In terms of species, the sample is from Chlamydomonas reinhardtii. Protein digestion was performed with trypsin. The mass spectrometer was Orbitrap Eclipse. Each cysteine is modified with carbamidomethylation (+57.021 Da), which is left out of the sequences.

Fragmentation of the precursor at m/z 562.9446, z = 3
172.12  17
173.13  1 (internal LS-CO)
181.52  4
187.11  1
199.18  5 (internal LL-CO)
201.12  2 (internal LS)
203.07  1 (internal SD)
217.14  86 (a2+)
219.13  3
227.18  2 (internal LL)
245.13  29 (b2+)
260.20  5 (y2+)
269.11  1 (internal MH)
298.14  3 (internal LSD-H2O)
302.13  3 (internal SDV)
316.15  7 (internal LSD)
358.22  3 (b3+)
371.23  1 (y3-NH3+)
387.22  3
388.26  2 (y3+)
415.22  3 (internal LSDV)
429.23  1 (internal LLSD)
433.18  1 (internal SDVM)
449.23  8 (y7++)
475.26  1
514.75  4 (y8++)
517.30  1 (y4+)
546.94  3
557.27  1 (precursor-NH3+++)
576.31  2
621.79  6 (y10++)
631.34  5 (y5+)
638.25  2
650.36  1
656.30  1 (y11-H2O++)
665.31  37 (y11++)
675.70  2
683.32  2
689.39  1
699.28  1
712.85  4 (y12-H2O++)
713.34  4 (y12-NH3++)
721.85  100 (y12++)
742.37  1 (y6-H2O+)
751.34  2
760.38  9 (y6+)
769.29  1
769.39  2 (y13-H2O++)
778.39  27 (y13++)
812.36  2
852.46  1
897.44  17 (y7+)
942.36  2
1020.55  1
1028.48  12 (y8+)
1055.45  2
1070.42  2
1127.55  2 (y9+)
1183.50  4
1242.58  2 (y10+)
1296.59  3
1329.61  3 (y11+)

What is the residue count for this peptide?
14 residues long.

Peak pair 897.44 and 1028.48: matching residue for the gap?
They sit 131.04 apart, and that matches methionine (M) (residue mass 131.04).

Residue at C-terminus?
Lysine, K.

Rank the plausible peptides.
MLLSDVMHENEQLK (prob. 99%)

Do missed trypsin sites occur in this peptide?
The peptide contains none.

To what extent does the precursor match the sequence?
Expected m/z 562.9445; deviation +0.2 ppm.